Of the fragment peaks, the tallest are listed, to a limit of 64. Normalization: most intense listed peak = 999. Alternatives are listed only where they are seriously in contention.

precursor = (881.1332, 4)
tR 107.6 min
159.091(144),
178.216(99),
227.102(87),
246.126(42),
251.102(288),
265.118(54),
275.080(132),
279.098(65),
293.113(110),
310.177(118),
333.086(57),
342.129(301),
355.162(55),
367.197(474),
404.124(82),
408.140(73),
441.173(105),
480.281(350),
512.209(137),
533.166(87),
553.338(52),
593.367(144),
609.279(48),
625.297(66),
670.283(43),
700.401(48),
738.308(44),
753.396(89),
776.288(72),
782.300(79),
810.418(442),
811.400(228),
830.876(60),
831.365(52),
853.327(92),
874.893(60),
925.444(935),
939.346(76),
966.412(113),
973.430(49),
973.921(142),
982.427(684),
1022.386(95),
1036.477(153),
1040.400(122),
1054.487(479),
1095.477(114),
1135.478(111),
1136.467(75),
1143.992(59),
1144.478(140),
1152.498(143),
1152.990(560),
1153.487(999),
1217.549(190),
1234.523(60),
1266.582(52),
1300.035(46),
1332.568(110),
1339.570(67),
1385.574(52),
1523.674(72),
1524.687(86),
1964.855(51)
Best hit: NC[Carbamidomethyl]EEKDYTIWLAHSTDPEDYEDGC[Carbamidomethyl]ILGYK
Confidence: 0.99
Theoretical neutral mass: 3520.5075 Da
Mass error: -1.1 ppm
Share of listed intensity explained: 85%
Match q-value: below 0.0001
Species: Homo sapiens
Explained peaks:
159.091(144) [immonium W],
178.216(99) [none],
227.102(87) [internal-PE],
246.126(42) [none],
251.102(288) [internal-DY-CO],
265.118(54) [internal-YT],
275.080(132) [b(2)],
279.098(65) [internal-DY],
293.113(110) [internal-YE],
310.177(118) [y(2)],
333.086(57) [internal-DGC[Carbamidomethyl]],
342.129(301) [internal-DPE],
355.162(55) [none],
367.197(474) [y(3)],
404.124(82) [b(3)],
408.140(73) [internal-EDY],
441.173(105) [internal-HSTD],
480.281(350) [y(4)],
512.209(137) [none],
533.166(87) [b(4)],
553.338(52) [none],
593.367(144) [y(5)],
609.279(48) [y(10)(2+)],
625.297(66) [none],
670.283(43) [b(10)(2+)],
700.401(48) [none],
738.308(44) [none],
753.396(89) [y(6)],
776.288(72) [b(6)],
782.300(79) [none],
810.418(442) [y(7)],
811.400(228) [none],
830.876(60) [b(13)(2+)],
831.365(52) [none],
853.327(92) [none],
874.893(60) [none],
925.444(935) [y(8)],
939.346(76) [b(7)],
966.412(113) [none],
973.430(49) [b(16)-H2O(2+)],
973.921(142) [b(16)-NH3(2+)],
982.427(684) [b(16)(2+)],
1022.386(95) [b(8)-H2O],
1036.477(153) [y(9)-H2O],
1040.400(122) [b(8)],
1054.487(479) [y(9)],
1095.477(114) [b(18)(2+)],
1135.478(111) [b(9)-H2O],
1136.467(75) [b(9)-NH3],
1143.992(59) [b(19)-H2O(2+)],
1144.478(140) [b(19)-NH3(2+)],
1152.498(143) [none],
1152.990(560) [b(19)(2+)],
1153.487(999) [b(9)],
1217.549(190) [y(10)],
1234.523(60) [b(20)(2+)],
1266.582(52) [none],
1300.035(46) [none],
1332.568(110) [y(11)],
1339.570(67) [b(10)],
1385.574(52) [none],
1523.674(72) [b(12)],
1524.687(86) [b(12) M+1],
1964.855(51) [none]

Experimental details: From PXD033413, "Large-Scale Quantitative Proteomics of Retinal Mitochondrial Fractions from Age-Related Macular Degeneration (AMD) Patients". The sample is from Homo sapiens. Sample conditions: material: retinal pigment epithelium, organelle-enriched fraction; clinical group: early AMD (Minnesota Grading System stage 2). The sample was digested using trypsin. Data acquired on Orbitrap Fusion Lumos.